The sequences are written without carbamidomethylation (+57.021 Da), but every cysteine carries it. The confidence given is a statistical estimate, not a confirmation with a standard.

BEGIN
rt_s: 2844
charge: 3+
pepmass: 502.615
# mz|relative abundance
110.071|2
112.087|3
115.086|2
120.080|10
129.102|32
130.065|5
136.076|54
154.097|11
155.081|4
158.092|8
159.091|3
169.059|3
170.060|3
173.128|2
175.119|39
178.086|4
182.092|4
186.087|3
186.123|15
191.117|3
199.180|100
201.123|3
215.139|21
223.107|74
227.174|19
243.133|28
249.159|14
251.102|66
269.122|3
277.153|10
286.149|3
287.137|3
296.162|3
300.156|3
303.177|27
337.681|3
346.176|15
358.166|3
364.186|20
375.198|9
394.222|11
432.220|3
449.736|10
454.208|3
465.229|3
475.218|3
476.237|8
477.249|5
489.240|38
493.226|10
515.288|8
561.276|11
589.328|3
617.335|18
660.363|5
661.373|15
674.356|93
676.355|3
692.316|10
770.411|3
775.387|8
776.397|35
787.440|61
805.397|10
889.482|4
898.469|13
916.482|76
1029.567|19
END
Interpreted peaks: 175.119 y1+, 303.177 y3+, 432.220 y4+, 489.240 y5+, 617.335 y6+, 674.356 y7+, 337.681 y7++, 787.440 y8+, 394.222 y8++, 916.482 y9+, 1029.567 y10+, 515.288 y10++, 227.174 b2+, 158.092 y1-NH3+, 286.149 y3-NH3+, 770.411 y8-NH3+, 898.469 y9-H2O+, 449.736 y9-H2O++, 199.180 a2+, 173.128 int(LS-CO), 186.123 int(GK), 201.123 int(LS), 215.139 int(IE-CO), 223.107 int(SY-CO), 243.133 int(IE), 249.159 int(YI-CO), 251.102 int(SY), 277.153 int(YI), 300.156 int(EIG), 346.176 int(LSY-H2O), 364.186 int(LSY), 493.226 int(SYIE), 112.087 immonium R-NH3, 136.076 immonium Y
Putative IDs:
  ILSYIEIGKGEGAR [near certain, 99%]
Modified residues: none | Calculated mass: 1504.8249 Da | Neutral mass: 1504.823 Da | Stretches of unproven order: S3-Y4, G12-A13

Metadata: Taxon: Hyphomicrobium sp. MC8b. Experimental condition: strain: MC8b; material: cells; medium: mineral minimal medium; time: exponential phase; genome: PRJEB40967. Peptides were produced with trypsin as the protease. The instrument used was Q Exactive HF.